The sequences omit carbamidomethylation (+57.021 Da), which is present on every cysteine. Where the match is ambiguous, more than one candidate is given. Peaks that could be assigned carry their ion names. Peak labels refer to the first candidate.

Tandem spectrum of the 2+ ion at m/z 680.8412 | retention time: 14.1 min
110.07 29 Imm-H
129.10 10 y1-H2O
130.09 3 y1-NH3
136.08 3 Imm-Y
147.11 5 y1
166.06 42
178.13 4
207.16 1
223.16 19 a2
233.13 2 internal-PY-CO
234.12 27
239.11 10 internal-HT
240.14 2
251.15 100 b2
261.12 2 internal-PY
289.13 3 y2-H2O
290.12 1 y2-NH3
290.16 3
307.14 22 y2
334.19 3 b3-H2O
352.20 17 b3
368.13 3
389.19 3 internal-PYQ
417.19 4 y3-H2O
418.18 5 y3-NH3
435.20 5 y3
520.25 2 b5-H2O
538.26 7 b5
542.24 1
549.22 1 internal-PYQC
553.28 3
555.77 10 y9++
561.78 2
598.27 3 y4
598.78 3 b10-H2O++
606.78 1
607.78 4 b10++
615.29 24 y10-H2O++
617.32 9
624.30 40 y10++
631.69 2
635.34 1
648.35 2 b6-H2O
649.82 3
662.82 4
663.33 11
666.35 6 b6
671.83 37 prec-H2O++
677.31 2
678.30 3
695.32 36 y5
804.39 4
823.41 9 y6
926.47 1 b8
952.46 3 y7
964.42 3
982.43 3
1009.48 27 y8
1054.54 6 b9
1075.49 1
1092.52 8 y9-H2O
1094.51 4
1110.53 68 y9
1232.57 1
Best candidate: IHTGEKPYQCK
ID confidence: toss-up, 50%
Lower-ranked matches: LHTGEKPYQCK - toss-up, 50%
Precursor neutral mass: 1359.668 Da

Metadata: Origin (species): Homo sapiens. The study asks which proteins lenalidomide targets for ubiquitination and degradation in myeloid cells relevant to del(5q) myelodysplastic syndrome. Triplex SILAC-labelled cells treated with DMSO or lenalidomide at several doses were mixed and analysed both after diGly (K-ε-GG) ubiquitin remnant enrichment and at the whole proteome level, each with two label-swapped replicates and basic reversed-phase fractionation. The sample: extract: whole proteome; method: triplex SILAC (light/medium/heavy), basic reversed-phase fractionation, Q Exactive; silac mix: light DMSO, medium lenalidomide 1 uM, heavy lenalidomide 10 uM; fraction: 14. Digestion protease: trypsin. Which fragmentation method? HCD.